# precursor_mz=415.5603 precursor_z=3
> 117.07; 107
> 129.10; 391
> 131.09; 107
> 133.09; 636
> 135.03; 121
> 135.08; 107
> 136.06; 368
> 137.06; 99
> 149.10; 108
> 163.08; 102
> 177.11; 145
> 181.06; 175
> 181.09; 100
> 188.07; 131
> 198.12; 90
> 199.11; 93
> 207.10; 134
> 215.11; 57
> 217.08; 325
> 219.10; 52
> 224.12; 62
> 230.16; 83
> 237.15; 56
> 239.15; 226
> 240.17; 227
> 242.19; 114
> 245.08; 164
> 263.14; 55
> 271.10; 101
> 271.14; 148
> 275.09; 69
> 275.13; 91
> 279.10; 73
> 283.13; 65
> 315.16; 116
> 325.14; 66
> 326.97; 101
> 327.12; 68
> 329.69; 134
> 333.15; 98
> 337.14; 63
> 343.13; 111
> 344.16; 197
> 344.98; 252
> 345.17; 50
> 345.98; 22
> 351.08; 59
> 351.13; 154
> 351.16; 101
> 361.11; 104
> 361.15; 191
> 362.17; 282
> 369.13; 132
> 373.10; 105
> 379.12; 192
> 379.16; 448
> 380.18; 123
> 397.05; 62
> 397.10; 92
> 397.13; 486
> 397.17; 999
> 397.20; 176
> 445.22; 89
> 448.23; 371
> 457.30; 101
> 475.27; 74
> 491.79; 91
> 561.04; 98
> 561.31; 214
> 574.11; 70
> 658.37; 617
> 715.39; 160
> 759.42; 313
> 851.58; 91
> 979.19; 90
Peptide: DELKTPIRSW, confident
Chemical formula: C56H89N15O17
Error: +2.4 ppm
Share of listed intensity explained: 18%
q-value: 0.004
Residues whose order the peaks leave open: D1-E2, L3-K4, R8-W10
Fragment ions:
- a2, 217.08
- b2, 245.08
- y5++, 329.69
- y3, 448.23
- y8-H2O++, 491.79
- y4, 561.31
- y5, 658.37
- y6, 759.42

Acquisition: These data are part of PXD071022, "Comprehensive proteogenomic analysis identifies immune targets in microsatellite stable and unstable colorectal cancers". Species of origin: Homo sapiens. Conditions of this sample: material: primary tumor tissue (large intestine); clinical group: colorectal adenocarcinoma; extract: HLA class I peptides (W6/32 immunoprecipitation). The spectra come from peptides that were not subjected to protease digestion. The experiment used Orbitrap Ascend as its mass spectrometer.